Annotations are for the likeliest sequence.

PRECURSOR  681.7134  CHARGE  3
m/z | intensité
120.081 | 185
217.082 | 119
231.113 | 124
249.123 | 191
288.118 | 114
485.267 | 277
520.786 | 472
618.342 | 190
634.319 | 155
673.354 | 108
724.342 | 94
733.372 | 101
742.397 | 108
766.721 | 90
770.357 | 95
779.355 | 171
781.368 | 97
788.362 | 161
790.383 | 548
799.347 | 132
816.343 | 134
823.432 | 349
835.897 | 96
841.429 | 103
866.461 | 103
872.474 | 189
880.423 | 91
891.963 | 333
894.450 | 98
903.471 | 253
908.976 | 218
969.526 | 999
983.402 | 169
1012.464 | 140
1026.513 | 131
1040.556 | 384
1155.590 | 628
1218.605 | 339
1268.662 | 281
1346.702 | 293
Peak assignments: 790.383 = y(7), 1218.605 = y(11), 1346.702 = y(12), 903.471 = y(8), 908.976 = y(17)^2, 618.342 = y(5), 733.372 = y(6)
Call: ILSNAVVKDSLLGDGC[+57.0215]IIR - fairly high, 90%
Theoretical neutral mass: 2042.1194 Da
Precursor error: -0.5 ppm
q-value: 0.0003
From protein: glucose-1-phosphate adenylyltransferase (PPAR00522_LOCUS19355, A0A7S0VIW4)
Precursor neutral mass: 2042.118 Da
Residues whose order the peaks leave open: S3-V7, D9-L11, G15-R19

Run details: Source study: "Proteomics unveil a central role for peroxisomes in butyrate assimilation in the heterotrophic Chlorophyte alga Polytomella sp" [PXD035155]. The sample was obtained from Polytomella sp. SAG 198.80. Conditions of this sample: strain: SAG 198.80; material: cells; medium: HBP medium with butyrate (1 gC/L); time: exponential growth phase. Peptides were produced with trypsin as the protease. Acquisition was done on Q Exactive HF.